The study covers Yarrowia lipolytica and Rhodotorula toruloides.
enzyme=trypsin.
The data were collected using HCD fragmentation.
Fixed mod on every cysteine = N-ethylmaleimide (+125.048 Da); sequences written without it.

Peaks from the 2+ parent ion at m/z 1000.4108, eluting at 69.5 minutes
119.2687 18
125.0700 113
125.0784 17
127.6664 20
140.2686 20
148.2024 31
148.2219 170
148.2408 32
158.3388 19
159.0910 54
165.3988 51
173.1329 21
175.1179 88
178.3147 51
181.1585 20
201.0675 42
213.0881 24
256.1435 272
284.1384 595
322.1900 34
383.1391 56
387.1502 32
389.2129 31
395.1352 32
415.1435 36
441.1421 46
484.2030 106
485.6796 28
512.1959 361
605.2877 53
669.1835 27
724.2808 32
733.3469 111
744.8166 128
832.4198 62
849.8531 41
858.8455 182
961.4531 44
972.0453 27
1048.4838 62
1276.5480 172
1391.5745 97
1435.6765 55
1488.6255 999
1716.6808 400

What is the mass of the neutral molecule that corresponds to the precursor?
1998.807 Da. Working: subtract the proton mass 1.00728 from the m/z, then multiply by 2.

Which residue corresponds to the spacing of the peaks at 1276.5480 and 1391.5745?
The spacing comes out at 115.0265. That corresponds to aspartate (D), residue mass 115.0269.

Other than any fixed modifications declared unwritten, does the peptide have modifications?
No, there is none to report.

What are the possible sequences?
PWCPDCSEVQSEVDR
Assignment confidence: near certain, 99%

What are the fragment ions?
y12 (1488.6255), b2 (284.1384), y13 (1716.6808), b3 (512.1959), a2 (256.1435), y13++ (858.8455), y10 (1276.5480), y12++ (744.8166), y6 (733.3469), a3 (484.2030), y11 (1391.5745), y1 (175.1179), y7 (832.4198), y9 (1048.4838), imm(W) (159.0910), y5 (605.2877), internal CPD (441.1421), y8 (961.4531), internal WC (415.1435), b5 (724.2808), internal WC-CO (387.1502), y3 (389.2129), internal PD (213.0881)

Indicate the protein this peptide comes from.
Thioredoxin domain-containing protein (AAT19DRAFT_15893, A0A2T0A595, Rhodotorula toruloides), residues 43 to 57 (not unique: other genes encoding it, 3).

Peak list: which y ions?
y1, y3, y5, y6, y7, y8, y9, y10, y11, y12 and y13.